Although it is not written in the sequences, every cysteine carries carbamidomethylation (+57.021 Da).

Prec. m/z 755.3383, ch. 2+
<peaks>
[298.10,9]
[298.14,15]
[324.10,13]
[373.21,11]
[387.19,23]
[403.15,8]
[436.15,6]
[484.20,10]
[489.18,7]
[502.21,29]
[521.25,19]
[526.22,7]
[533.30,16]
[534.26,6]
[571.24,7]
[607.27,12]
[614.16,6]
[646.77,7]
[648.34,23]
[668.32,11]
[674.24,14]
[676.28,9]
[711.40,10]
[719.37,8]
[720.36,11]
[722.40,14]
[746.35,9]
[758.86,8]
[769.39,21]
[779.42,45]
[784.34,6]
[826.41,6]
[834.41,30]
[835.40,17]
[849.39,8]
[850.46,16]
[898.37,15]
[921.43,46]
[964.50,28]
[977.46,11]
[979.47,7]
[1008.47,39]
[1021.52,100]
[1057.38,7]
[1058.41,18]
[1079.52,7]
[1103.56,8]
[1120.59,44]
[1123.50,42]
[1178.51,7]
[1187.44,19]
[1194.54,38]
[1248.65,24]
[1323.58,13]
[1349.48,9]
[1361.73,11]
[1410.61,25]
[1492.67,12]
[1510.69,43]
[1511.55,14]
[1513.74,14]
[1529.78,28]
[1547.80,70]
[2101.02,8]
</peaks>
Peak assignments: 298.14 -> b3-H2O; 387.19 -> b4; 403.15 -> internal-SEAD; 484.20 -> b5-H2O; 502.21 -> b5; 533.30 -> y4; 571.24 -> b6-H2O; 648.34 -> y5; 676.28 -> b7; 719.37 -> y6; 834.41 -> y7; 921.43 -> y8; 1008.47 -> y9; 1123.50 -> y10; 1194.54 -> y11; 1323.58 -> y12; 1410.61 -> y13
Possible sequences:
1. VSEADSSN[+0.9840]ADWVTK | 95%
Chemical formula: C63H96N16O27
Calculated monoisotopic mass: 1508.6631 Da
Matched intensity: 32%
Backbone bonds with an ion: 10 of 13
Protein: Complement factor B (CFB, P00751)
Position in protein: 324-337
Species: Homo sapiens
Measured neutral mass: 1508.662 Da
Order taken from the database: W11-K14

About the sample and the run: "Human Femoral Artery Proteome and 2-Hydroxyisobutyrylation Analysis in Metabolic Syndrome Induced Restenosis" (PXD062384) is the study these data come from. Taxonomy: Homo sapiens. Digest: trypsin. Mass spectrometer used: timsTOF Pro. The peak lists were processed by MaxQuant, which moves fragments of known charge to their 1+ m/z.